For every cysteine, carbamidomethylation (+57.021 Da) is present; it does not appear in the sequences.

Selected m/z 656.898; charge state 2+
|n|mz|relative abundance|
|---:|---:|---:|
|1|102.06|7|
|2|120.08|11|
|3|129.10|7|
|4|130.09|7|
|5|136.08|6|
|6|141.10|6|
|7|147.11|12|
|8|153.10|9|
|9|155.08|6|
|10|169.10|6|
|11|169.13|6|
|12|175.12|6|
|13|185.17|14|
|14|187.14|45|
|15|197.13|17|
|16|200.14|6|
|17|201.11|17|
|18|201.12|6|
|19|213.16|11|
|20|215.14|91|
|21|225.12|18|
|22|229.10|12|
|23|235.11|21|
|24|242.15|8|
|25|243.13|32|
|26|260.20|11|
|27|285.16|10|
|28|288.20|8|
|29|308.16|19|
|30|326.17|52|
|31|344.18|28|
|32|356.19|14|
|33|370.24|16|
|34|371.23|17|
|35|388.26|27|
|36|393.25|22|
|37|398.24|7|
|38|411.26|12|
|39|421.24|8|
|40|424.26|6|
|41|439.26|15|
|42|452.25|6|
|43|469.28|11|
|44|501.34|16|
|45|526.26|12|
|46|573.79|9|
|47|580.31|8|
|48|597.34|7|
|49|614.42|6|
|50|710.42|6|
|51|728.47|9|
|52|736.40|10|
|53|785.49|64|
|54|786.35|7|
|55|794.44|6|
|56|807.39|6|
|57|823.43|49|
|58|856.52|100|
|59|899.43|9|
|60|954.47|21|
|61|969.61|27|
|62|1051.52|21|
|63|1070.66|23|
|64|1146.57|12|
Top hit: ELTIAGNLIQIK (secure, 99%)
Chemical formula: C59H105N15O18 | Backbone bonds with an ion: 10 of 11 | From protein: Uncharacterized protein LOC116295612 (LOC116295612, A0A6P8I3E8) | Protein positions: 69-80 | Neutral mass: 1311.781 Da | Residues whose order the peaks leave open: E1-L2
Marked peaks: 102.06 [a1], 129.10 [y1-H2O], 130.09 [y1-NH3], 147.11 [y1], 215.14 [a2], 225.12 [b2-H2O], 242.15 [internal IQ], 243.13 [b2], 260.20 [y2], 285.16 [internal GNL], 326.17 [b3-H2O], 344.18 [b3], 356.19 [internal IAGN], 370.24 [y3-H2O], 371.23 [y3-NH3], 388.26 [y3], 393.25 [y7^2+], 398.24 [internal GNLI], 439.26 [b4-H2O], 469.28 [internal NLIQ], 501.34 [y4], 614.42 [y5], 728.47 [y6], 785.49 [y7], 794.44 [b8-H2O], 856.52 [y8], 969.61 [y9], 1070.66 [y10]

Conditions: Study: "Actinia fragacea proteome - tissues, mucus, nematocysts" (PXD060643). Taxon: Actinia fragacea. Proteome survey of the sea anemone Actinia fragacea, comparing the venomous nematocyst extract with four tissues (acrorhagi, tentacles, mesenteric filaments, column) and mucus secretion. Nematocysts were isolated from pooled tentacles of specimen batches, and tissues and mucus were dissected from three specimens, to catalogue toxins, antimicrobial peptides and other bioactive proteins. The sample: extract: SDT buffer protein extract, trypsin digest. enzyme=trypsin. Instrument and fragmentation method: Q Exactive HF, HCD.